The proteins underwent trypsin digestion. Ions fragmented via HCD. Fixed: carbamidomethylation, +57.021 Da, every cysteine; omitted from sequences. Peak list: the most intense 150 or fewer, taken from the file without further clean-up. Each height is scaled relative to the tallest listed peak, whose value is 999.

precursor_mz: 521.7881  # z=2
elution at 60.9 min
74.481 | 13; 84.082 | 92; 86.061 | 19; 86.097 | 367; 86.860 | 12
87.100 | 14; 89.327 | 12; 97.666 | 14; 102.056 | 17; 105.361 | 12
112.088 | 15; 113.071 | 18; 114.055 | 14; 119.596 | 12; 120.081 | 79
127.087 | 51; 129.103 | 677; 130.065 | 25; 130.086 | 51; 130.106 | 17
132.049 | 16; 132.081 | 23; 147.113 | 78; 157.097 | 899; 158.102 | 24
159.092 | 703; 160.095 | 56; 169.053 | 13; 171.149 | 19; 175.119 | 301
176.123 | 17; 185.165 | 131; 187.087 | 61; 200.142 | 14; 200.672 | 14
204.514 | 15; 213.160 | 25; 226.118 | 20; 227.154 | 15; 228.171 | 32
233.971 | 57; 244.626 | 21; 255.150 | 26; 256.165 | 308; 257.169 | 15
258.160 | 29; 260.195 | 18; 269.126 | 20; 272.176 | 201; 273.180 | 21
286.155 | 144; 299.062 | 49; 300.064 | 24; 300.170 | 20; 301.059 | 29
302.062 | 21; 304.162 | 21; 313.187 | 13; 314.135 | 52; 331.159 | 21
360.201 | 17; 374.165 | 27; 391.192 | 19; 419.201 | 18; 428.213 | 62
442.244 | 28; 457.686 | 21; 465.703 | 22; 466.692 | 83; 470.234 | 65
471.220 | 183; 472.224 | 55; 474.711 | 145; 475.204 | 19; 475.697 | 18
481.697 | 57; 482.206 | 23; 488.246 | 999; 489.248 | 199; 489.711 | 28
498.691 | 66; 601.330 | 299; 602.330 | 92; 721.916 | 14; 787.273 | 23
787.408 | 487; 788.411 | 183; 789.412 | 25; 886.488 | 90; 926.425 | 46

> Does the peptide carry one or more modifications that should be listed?
Yes - carbamylation on the N-terminus.

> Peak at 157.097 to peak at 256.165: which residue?
The gap amounts to 99.068; the matching residue is valine (V) at residue mass 99.068.

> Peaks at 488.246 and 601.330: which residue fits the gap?
A difference of 113.084 is observed; it matches leucine or isoleucine (L/I), residue mass 113.084.

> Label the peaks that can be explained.
- L/I immonium, 86.097
- L/I immonium isotope, 87.100
- E immonium, 102.056
- R-NH3 immonium, 112.088
- a1, 129.103
- a1 isotope, 130.106
- b1, 157.097
- b1 isotope, 158.102
- W immonium, 159.092
- W immonium isotope, 160.095
- y1, 175.119
- y1 isotope, 176.123
- a2, 228.171
- y4++, 244.626
- b2, 256.165
- b2 isotope, 257.169
- internal-VW-CO, 258.160
- internal-WI-CO, 272.176
- internal-WI-CO isotope, 273.180
- internal-VW, 286.155
- internal-WI, 300.170
- y2, 304.162
- internal-PSE, 314.135
- y3-NH3, 374.165
- y3, 391.192
- b3, 442.244
- y4-H2O, 470.234
- y4-NH3, 471.220
- y4-NH3 isotope, 472.224
- y4, 488.246
- y4 isotope, 489.248
- y5, 601.330
- y5 isotope, 602.330
- y6, 787.408
- y6 isotope, 788.411
- y6 2nd isotope, 789.412

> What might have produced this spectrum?
(+43.01)-LVWIPSER
Probability: 0.99
Also possible: n/a